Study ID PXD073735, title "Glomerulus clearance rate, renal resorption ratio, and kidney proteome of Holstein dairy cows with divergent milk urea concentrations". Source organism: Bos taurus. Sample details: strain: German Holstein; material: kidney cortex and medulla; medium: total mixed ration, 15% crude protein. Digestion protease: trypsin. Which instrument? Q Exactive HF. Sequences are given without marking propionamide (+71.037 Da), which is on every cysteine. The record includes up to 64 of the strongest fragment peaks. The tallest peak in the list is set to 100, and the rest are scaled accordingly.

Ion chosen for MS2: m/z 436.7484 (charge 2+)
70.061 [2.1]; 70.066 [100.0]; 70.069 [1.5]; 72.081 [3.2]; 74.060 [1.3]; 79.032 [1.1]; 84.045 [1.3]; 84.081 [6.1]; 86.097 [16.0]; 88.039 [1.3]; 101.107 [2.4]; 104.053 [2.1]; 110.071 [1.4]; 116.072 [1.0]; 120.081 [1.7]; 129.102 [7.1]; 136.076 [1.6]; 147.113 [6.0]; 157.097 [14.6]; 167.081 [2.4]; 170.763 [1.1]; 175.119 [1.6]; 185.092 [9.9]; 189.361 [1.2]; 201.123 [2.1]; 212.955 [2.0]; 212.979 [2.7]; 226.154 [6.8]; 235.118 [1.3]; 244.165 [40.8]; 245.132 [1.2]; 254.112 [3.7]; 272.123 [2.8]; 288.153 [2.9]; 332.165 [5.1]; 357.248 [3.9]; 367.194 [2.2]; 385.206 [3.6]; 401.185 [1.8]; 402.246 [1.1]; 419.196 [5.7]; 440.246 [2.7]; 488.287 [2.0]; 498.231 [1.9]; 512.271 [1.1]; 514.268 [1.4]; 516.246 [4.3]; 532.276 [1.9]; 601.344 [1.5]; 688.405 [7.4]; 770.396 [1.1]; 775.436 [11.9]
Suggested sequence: SPSFPLPK - probable, 85%; or PSSFPLPK - unlikely, 15%
The order of two neighbouring residues is in doubt.
Molecular formula: C42H65N9O11 | Monoisotopic mass: 871.4804 Da | Error: +2.2 ppm | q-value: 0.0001 | Protein match: TBC1 domain family member 7 (TBC1D7, A0AAA9TR79) | Location: 122-129 | Protein's organism: Bos taurus
Assignments, taking the likeliest candidate:
y1: 147.11
y2: 244.17
y3: 357.25
y6: 688.41
b2: 185.09
b3: 272.12
b4: 419.20
b5: 516.25
y1-H2O: 129.10
y2-H2O: 226.15
b2-H2O: 167.08
b3-H2O: 254.11
b4-H2O: 401.19
b5-H2O: 498.23
a2: 157.10
immonium P: 70.07
immonium K-NH3: 84.08
immonium L/I: 86.10
immonium K: 101.11
immonium F: 120.08